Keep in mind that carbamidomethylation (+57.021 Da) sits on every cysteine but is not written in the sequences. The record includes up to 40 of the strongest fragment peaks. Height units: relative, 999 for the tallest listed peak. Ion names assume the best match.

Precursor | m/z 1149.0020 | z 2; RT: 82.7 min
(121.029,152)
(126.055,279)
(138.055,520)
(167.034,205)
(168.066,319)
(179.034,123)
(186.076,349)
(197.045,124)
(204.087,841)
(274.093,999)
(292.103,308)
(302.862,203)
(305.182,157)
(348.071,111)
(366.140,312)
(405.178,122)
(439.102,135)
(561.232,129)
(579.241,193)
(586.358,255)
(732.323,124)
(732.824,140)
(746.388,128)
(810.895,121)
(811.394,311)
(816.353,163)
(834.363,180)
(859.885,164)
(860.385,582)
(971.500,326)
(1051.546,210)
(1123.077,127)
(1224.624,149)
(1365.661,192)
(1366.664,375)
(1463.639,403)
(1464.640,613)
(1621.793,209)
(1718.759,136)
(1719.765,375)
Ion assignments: 305.182 is y3 | 405.178 is FGAE internal | 561.232 is b6-18 | 579.241 is b6 | 586.358 is y6 | 732.323 is y16^2+ | 732.824 is y16^2+ isotope | 746.388 is y7 | 810.895 is y19-98^2+ | 816.353 is b9-18 | 834.363 is b9 | 859.885 is y19^2+ | 971.500 is y10 | 1365.661 is y16-98 | 1463.639 is y16 | 1464.640 is y16 isotope | 1718.759 is y19
ID: SSFGAEPSAPGGGGS[Phospho]PGACPALGTK
Match probability: 90%
Calculated mass: 2295.9831 Da
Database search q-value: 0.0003
Protein match: Reticulon-3 (RTN3, O95197)
Taxon: Homo sapiens
Observed mass: 2295.989 Da
Specificity: one end was not made by the enzyme
Residues the ladder does not order: S1-E6, P7-A9, P10-S15, P16-A18, P20-L22, G23-K25

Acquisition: Sample source (organism): Homo sapiens. Recorded for this sample: material: brain tissue, entorhinal cortex; clinical group: Alzheimer's disease (Braak stage III-IV); extract: Fe(III)-IMAC phosphopeptide enrichment. Digestion protease: trypsin. Fragmentation: HCD; instrument: Q Exactive HF.